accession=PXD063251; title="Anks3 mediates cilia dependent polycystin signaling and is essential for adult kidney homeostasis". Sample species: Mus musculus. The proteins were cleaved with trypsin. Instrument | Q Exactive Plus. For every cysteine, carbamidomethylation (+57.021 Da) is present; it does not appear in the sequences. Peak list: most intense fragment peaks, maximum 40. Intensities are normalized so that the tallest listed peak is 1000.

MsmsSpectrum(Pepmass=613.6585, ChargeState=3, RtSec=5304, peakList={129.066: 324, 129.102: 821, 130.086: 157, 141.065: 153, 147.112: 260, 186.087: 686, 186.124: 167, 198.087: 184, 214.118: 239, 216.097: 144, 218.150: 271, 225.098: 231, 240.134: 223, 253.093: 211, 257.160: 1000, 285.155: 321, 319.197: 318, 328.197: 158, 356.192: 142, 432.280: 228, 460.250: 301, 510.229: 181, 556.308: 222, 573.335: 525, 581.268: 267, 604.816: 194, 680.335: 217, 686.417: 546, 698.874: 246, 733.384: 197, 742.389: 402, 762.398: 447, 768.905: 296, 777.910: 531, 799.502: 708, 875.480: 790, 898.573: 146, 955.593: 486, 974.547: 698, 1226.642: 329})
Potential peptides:
#1 AGGVASGLN(deam)HVLTNDLTAK, confident, 98%
Modified residues: deamidation on N9
Chemical formula: C78H131N23O28
Calculated mass: 1837.9534 Da
Error: +0.2 ppm
Share of listed intensity explained: 72%
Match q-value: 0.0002
From protein: Scinderin (Scin, Q60604)
Location: 119-137
Species: Mus musculus
Ions assigned:
129.066  b2
129.102  y1-H2O
130.086  y1-NH3
147.112  y1
186.087  b3
198.087  int TN-H2O
214.118  int GGV
216.097  int TN
218.150  y2
225.098  int N(deam)H-CO
253.093  int N(deam)H
257.160  a4
285.155  b4
319.197  y3
328.197  a5
356.192  b5
432.280  y4
556.308  y10^2+
604.816  y11-H2O^2+
698.874  y13^2+
733.384  y14-H2O^2+
742.389  y14^2+
762.398  y7
768.905  y15-H2O^2+
777.910  y15^2+
875.480  y8
974.547  y9
1226.642  y11